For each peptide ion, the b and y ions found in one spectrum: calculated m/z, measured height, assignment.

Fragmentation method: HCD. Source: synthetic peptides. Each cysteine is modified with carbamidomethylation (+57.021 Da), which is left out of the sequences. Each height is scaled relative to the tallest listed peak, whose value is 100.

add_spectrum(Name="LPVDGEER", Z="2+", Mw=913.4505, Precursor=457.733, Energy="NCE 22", masses=[175.1190, 211.1441, 304.1616, 310.2125, 352.6641, 401.1905, 425.2395, 490.2256, 605.2526, 704.3210, 740.3461, 801.3737], heights=[2.0, 9.0, 1.0, 3.0, 2.0, 100.0, 2.0, 6.0, 16.0, 21.0, 1.0, 11.0], ann=["y1", "b2", "y2", "b3", "y6²⁺", "y7²⁺", "b4", "y4", "y5", "y6", "b7", "y7"])

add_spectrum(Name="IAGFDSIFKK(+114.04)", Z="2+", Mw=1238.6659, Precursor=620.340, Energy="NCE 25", masses=[185.1284, 242.1499, 261.1557, 389.2507, 504.2453, 528.2797, 536.3191, 563.7982, 591.2773, 649.4032, 704.3614, 736.4352, 851.4622, 998.5306, 1055.5520, 1126.5891], heights=[48.0, 20.0, 23.0, 13.0, 18.0, 27.0, 43.0, 31.0, 6.0, 20.0, 8.0, 33.0, 74.0, 16.0, 100.0, 35.0], ann=["b2", "b3", "y1", "y2", "b5", "y8²⁺", "y3", "y9²⁺", "b6", "y4", "b7", "y5", "y6", "y7", "y8", "y9"])

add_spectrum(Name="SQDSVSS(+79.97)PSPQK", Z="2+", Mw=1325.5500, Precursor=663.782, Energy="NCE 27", masses=[147.1128, 216.0979, 331.1248, 372.2242, 418.1569, 517.2253, 556.3090, 620.2663, 723.3073, 810.3394, 909.4077, 996.4398, 1111.4667], heights=[14.0, 73.0, 24.0, 30.0, 16.0, 10.0, 28.0, 7.0, 15.0, 59.0, 24.0, 41.0, 100.0], ann=["y1", "b2", "b3", "y3", "b4", "b5", "y5", "y11²⁺", "y6", "y7", "y8", "y9", "y10"])

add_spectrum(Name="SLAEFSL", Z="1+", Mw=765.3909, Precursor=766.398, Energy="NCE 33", masses=[132.1019, 201.1234, 219.1339, 272.1605, 366.2024, 401.2031, 495.2449, 548.2715, 566.2820, 635.3035], heights=[3.0, 87.0, 38.0, 100.0, 19.0, 64.0, 2.0, 15.0, 2.0, 3.0], ann=["y1", "b2", "y2", "b3", "y3", "b4", "y4", "b5", "y5", "b6"])

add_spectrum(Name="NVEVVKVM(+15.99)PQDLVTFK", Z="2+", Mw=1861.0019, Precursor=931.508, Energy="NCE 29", masses=[147.1128, 214.1186, 294.1812, 343.1612, 395.2289, 442.2296, 494.2973, 541.2980, 607.3813, 628.3212, 661.3629, 684.8632, 710.8970, 760.4313, 768.4614, 824.9526, 915.4968, 947.5197, 1094.5551, 1193.6234, 1255.6351, 1321.7184, 1420.7869, 1467.7876, 1648.8978], heights=[21.4, 85.7, 28.6, 100.0, 50.0, 92.9, 14.3, 35.7, 28.6, 14.3, 21.4, 7.1, 28.6, 21.4, 42.8, 21.4, 35.7, 71.4, 42.8, 64.3, 14.3, 50.0, 21.4, 7.1, 7.1], ann=["y1", "b2", "y2", "b3", "y3", "b4", "y4", "b5", "y5", "b11²⁺", "y11²⁺", "b12²⁺", "y12²⁺", "y13²⁺", "b7", "y14²⁺", "b8", "y8", "y9", "y10", "b11", "y11", "y12", "b13", "y14"])

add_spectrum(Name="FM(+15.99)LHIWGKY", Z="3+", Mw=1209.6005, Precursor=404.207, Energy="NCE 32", masses=[182.0812, 273.1307, 295.1111, 310.1761, 333.6841, 367.1976, 402.2136, 408.1952, 458.7556, 532.2733, 545.2541, 553.2769, 658.3381, 666.3610, 803.4199, 901.4389], heights=[86.0, 9.0, 47.0, 59.0, 4.0, 74.0, 53.0, 22.0, 19.0, 21.0, 45.0, 100.0, 9.0, 33.0, 26.0, 7.0], ann=["y1", "b4²⁺", "b2", "y2", "y5²⁺", "y3", "y6²⁺", "b3", "y7²⁺", "y8²⁺", "b4", "y4", "b5", "y5", "y6", "b7"])

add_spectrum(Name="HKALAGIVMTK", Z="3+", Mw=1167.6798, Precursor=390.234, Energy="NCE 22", masses=[147.1128, 225.6448, 239.6383, 248.1605, 261.1634, 266.1612, 289.6741, 296.1804, 324.6911, 337.1983, 346.2161, 360.2097, 379.2010, 395.7503, 450.2823, 461.2706, 478.2694, 511.7944, 521.3195, 578.3409, 591.3535, 648.3749, 691.4250, 719.4120, 790.4934], heights=[12.0, 8.0, 16.0, 21.0, 18.0, 3.0, 7.0, 8.0, 3.0, 5.0, 32.0, 7.0, 44.0, 16.0, 8.0, 5.0, 100.0, 3.0, 13.0, 28.0, 12.0, 47.0, 17.0, 10.0, 5.0], ann=["y1", "b4²⁺", "y4²⁺", "y2", "b5²⁺", "b2", "b6²⁺", "y5²⁺", "y6²⁺", "b3", "b7²⁺", "y7²⁺", "y3", "b8²⁺", "b4", "b9²⁺", "y4", "b10²⁺", "b5", "b6", "y5", "y6", "b7", "y7", "b8"])